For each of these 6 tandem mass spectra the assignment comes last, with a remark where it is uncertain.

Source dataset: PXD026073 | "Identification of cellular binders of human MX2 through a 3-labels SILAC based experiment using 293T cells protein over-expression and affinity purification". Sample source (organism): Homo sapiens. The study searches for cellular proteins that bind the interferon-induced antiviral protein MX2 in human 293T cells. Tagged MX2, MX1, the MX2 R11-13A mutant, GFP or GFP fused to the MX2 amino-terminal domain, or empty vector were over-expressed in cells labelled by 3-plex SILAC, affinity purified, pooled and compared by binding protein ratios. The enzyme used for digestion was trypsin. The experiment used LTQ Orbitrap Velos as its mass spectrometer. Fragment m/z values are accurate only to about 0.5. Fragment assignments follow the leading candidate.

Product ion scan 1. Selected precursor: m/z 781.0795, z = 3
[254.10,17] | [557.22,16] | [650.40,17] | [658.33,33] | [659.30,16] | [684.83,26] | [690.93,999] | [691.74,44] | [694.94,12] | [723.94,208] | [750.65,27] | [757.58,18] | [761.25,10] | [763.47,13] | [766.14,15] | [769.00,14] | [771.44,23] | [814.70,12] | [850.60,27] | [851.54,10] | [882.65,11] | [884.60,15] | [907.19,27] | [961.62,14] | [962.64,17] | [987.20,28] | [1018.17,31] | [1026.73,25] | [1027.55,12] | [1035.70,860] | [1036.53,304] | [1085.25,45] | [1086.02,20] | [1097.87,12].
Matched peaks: y(5) = 658.33 | y(6) = 771.44 | y(12)++ = 750.65 | y(14)++ = 850.60 | y(15)++ = 907.19 | y(16)++ = 987.20 | y(17)++ = 1035.70 | y(17)+++ = 690.93 | y(18)++ = 1085.25 | y(18)+++ = 723.94 | b(18)++ = 1018.17 | y(17)-H2O++ = 1026.73 | y(5) iso1 = 659.30
Shortlist:
1. ATVPC[+57.0215]LAEK[+57.0215]LTSELITHIC[+57.0215]K | 65%
2. ATVPC[+57.0215]LAE[+57.0215]KLTSELITHIC[+57.0215]K | 15%
3. ATVPC[+57.0215]LAEKLTSE[+57.0215]LITHIC[+57.0215]K | 10%
The doubt is over which residue is modified.
Protein match: Interferon-induced GTP-binding protein Mx1 (MX1, P20591)
Residues: 318-337
Precursor neutral mass: 2340.217 Da

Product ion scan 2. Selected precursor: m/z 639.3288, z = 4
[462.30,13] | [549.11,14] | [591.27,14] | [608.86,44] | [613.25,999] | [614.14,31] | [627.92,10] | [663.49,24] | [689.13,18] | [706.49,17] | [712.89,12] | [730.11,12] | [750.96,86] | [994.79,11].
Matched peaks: none made
Shortlist:
1. AQNAIAGEGMGISH[+57.0215]ELITLEISSR | 15%
2. AQNAIAGEGM[+57.0215]GISHELITLEISSR | 5%
3. AQNAIAGE[+57.0215]GMGISHELITLEISSR | 5%
4. AQNAIAGEGMGISHE[+57.0215]LITLEISSR | 5%
The doubt is over which residue is modified.
Precursor neutral mass: 2553.286 Da

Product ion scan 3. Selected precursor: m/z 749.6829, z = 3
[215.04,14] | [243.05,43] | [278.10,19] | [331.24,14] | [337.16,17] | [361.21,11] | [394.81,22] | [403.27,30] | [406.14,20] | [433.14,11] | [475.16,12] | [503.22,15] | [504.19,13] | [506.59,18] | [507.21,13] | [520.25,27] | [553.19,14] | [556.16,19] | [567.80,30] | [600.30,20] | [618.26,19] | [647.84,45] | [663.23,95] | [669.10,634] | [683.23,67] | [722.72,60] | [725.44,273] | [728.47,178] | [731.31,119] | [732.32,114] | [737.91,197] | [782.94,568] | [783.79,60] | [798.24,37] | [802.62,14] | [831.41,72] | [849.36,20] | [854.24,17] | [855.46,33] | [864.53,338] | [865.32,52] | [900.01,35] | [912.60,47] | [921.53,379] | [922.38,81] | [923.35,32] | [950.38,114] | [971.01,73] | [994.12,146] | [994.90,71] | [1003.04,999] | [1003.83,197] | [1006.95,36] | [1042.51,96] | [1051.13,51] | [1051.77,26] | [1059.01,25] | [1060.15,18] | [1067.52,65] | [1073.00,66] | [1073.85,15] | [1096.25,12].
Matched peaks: y(3) = 403.27 | y(7) = 849.36 | y(12)++ = 725.44 | y(13)++ = 782.94 | y(14)++ = 864.53 | y(15)++ = 921.53 | y(16)++ = 1003.04 | y(16)+++ = 669.10 | y(17)++ = 1067.52 | b(2) = 243.05 | b(3) = 406.14 | b(4) = 520.25 | b(5) = 683.23 | b(6) = 798.24 | b(17)++ = 1051.13 | y(7)-H2O = 831.41 | y(14)-H2O++ = 855.46 | y(15)-H2O++ = 912.60 | y(16)-H2O++ = 994.12 | y(16)-H2O+++ = 663.23
Shortlist:
1. LEYNYN[+0.9840]SHNVYIM[+15.9949]ADKQK | 90%
2. LEYNYNSHN[+0.9840]VYIM[+15.9949]ADKQK | 10%
The doubt is over which residue is modified.
Modified residues: deamidation on N6 and oxidation on M13
Molecular formula: C99H147N25O33S
Share of listed intensity explained: 66%
Bonds covered: 9 of 17
Protein match: Green fluorescent protein (GFP, P42212)
Residues: 141-158
Precursor neutral mass: 2246.027 Da

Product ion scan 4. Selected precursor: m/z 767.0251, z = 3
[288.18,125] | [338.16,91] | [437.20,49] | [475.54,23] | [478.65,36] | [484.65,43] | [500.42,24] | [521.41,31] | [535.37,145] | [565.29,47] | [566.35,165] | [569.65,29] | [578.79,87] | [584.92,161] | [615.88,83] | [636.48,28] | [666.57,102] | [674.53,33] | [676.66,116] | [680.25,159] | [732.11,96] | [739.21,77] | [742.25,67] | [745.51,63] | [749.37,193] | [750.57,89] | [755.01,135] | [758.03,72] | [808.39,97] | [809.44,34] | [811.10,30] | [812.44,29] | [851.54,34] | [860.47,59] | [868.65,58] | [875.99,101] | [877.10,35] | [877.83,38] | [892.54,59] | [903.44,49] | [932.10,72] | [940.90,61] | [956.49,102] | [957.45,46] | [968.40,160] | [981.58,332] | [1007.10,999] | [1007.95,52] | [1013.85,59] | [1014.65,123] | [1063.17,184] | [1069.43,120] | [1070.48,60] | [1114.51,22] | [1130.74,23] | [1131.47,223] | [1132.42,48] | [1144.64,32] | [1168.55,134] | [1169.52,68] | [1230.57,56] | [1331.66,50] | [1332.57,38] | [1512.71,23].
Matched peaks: y(2) = 338.16 | y(3) = 437.20 | y(4) = 565.29 | y(5) = 680.25 | y(6) = 808.39 | y(7) = 968.40 | y(7)++ = 484.65 | y(8) = 1131.47 | y(8)++ = 566.35 | y(9) = 1230.57 | y(9)++ = 615.88 | b(7) = 956.49 | b(7)++ = 478.65 | b(8) = 1069.43 | b(8)++ = 535.37 | b(9) = 1168.55 | b(9)++ = 584.92 | b(10) = 1331.66 | b(10)++ = 666.57 | b(14)++ = 932.10 | b(15)++ = 981.58 | b(16)++ = 1063.17 | y(6) iso1 = 809.44 | b(7) iso1 = 957.45 | b(8) iso1 = 1070.48 | y(8) iso1 = 1132.42 | b(9) iso1 = 1169.52 | b(10) iso1 = 1332.57
Shortlist:
1. [+42.0106]-LHFQMEQIVYC[+57.0215]QDQVYR | 60%
Precursor neutral mass: 2298.053 Da

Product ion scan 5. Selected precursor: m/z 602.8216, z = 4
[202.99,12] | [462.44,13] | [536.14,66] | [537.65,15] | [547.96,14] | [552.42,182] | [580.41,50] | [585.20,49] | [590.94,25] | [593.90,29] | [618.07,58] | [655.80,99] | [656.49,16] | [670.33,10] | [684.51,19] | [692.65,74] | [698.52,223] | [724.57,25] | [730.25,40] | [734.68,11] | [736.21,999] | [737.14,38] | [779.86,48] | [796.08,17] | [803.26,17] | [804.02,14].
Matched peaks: y(13)+++ = 580.41 | y(14)+++ = 618.07 | y(16)+++ = 698.52 | y(17)+++ = 736.21 | y(18)+++ = 779.86 | y(10)++ or y(15)+++ = 655.80
Shortlist:
1. AMLQLLQDK[+57.0215]DTYSWLLKER | 20%
2. AMLQLLQDKDTYSWLLK[+57.0215]ER | 5%
3. AMLQLLQD[+57.0215]KDTYSWLLKER | 5%
The doubt is over which residue is modified.
Precursor neutral mass: 2407.257 Da

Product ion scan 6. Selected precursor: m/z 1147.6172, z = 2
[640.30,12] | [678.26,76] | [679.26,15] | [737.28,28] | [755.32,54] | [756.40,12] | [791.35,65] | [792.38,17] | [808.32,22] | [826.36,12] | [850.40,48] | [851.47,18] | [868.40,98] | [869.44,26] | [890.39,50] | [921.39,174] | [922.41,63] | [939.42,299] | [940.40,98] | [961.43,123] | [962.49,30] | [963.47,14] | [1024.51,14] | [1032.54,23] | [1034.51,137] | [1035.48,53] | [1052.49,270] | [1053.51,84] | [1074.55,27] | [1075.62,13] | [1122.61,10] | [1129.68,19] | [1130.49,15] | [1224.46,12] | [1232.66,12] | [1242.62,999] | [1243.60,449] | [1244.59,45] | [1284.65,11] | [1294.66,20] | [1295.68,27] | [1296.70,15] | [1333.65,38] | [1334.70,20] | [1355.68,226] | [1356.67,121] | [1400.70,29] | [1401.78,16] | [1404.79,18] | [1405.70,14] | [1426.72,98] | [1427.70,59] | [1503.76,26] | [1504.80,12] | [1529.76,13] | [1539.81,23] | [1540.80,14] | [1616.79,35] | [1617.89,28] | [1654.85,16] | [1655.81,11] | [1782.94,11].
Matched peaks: y(7) = 678.26 | y(8) = 791.35 | y(9) = 890.39 | y(10) = 961.43 | y(11) = 1074.55 | y(13) = 1242.62 | y(14) = 1355.68 | y(15) = 1426.72 | y(16) = 1539.81 | b(7) = 755.32 | b(8) = 868.40 | b(9) = 939.42 | b(10) = 1052.49 | b(13) = 1333.65 | b(15) = 1503.76 | b(16) = 1616.79 | b(7)-H2O = 737.28 | b(8)-H2O = 850.40 | b(9)-H2O = 921.39 | b(10)-H2O = 1034.51 | y(7) iso1 = 679.26 | b(7) iso1 = 756.40 | y(8) iso1 = 792.38 | b(8) iso1 = 869.44 | b(9) iso1 = 940.40 | y(10) iso1 = 962.49 | b(10) iso1 = 1053.51 | y(11) iso1 = 1075.62 | y(13) iso1 = 1243.60 | b(13) iso1 = 1334.70 | y(14) iso1 = 1356.67 | y(15) iso1 = 1427.70 | b(15) iso1 = 1504.80 | y(16) iso1 = 1540.80 | b(16) iso1 = 1617.89
Shortlist:
1. [+42.0106]-ALGVEQDLALPAIAVIGDQSSGK | 45%
Precursor neutral mass: 2293.220 Da